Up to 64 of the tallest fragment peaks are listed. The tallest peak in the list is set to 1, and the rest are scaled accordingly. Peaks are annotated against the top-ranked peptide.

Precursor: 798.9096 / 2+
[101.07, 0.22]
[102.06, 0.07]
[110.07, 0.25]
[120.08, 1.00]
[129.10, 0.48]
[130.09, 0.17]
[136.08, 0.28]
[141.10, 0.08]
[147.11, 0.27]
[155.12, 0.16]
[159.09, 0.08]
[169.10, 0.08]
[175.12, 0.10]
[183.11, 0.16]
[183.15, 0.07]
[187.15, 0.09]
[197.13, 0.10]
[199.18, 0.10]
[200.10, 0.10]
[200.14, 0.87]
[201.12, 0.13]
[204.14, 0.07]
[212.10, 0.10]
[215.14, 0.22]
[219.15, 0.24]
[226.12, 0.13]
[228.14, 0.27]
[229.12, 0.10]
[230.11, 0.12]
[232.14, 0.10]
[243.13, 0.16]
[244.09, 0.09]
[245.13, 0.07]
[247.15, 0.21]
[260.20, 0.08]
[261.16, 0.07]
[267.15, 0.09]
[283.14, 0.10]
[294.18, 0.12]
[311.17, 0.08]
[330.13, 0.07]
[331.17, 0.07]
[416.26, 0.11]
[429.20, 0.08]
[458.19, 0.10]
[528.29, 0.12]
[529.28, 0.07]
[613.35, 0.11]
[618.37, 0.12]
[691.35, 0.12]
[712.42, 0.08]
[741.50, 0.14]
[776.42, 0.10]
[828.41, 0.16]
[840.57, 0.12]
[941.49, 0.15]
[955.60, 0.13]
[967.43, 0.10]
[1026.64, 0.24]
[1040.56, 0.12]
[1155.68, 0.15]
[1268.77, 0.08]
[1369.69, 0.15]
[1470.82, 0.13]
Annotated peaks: 147.11 -> y(1) +K; 294.18 -> y(2) +F; 528.29 -> y(4) +SF; 691.35 -> y(5) +Y; 828.41 -> y(6) +H; 941.49 -> y(7) +L; 1040.56 -> y(8) +V; 1369.69 -> y(11) +DDV; 228.14 -> b(2) +NI; 458.19 -> b(4) +DD; 129.10 -> y(1)-18; 130.09 -> y(1)-17; 200.14 -> a(2); 201.12 -> int. ID-28; 229.12 -> int. ID; 330.13 -> int. DDV; 429.20 -> int. DDVV; 110.07 -> immonium H; 120.08 -> immonium F; 136.08 -> immonium Y
Rank 1: NIDDVVLHYSFFK (very strong, 99%)
PTMs: none
Chemical formula: C76H109N17O21
Monoisotopic mass: 1595.7984 Da
Precursor mass error: +3.9 ppm
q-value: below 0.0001
From protein: Cox11p (COX11, Q59PA0)
Species: Candida albicans
Observed mass: 1595.805 Da
Order not shown by the fragments: N1-I2, S10-F11

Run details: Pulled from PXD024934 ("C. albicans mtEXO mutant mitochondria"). Source species: Candida albicans. Sample details: material: isolated mitochondria; extract: FASP trypsin digest. Protein cleavage by trypsin. The spectra come from LTQ Orbitrap Elite, and fragmentation was by HCD.